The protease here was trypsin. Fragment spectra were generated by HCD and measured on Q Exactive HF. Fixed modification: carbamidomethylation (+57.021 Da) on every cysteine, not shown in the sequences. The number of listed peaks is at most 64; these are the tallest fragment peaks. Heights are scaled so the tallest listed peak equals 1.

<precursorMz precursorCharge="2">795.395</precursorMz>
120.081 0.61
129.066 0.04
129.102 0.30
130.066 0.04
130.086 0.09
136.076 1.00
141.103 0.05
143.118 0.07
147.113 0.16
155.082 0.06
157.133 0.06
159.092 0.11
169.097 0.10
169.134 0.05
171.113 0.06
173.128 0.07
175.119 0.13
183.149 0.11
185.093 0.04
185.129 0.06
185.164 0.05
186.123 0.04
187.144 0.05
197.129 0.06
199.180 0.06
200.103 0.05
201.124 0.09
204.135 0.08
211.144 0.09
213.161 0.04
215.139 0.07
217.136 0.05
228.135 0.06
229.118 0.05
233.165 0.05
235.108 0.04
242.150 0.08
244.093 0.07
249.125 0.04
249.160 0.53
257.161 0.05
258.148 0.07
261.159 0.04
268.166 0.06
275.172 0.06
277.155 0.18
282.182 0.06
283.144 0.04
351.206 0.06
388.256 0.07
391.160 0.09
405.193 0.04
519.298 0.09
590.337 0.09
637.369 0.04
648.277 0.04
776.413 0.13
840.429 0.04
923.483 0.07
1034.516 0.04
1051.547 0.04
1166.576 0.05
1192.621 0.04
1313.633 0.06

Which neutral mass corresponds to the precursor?
The expression (m/z − 1.00728) × 2 evaluates to 1588.775 Da.

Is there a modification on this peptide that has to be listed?
No.

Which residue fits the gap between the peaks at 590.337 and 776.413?
The match is tryptophan (W): gap 186.076, residue mass 186.079.

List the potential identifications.
YLFDQFWAMLQK (confidence 99%)

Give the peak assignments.
immonium F 120.081, y1-H2O 129.102, y1-NH3 130.086, immonium Y 136.076, y1 147.113, immonium W 159.092, int(LF-CO) 233.165, int(LQ) 242.150, int(DQ) 244.093, a2 249.160, y2-H2O 257.161, y2-NH3 258.148, int(LF) 261.159, y2 275.172, b2 277.155, y3 388.256, int(FDQ) 391.160, int(FWA) 405.193, y4 519.298, y5 590.337, y6 776.413, y7 923.483, y8-NH3 1034.516, y8 1051.547, y9 1166.576, y10 1313.633

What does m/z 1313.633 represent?
Peak m/z 1313.633 -> y10: the last 10 residues (FDQFWAMLQK), charge 1+.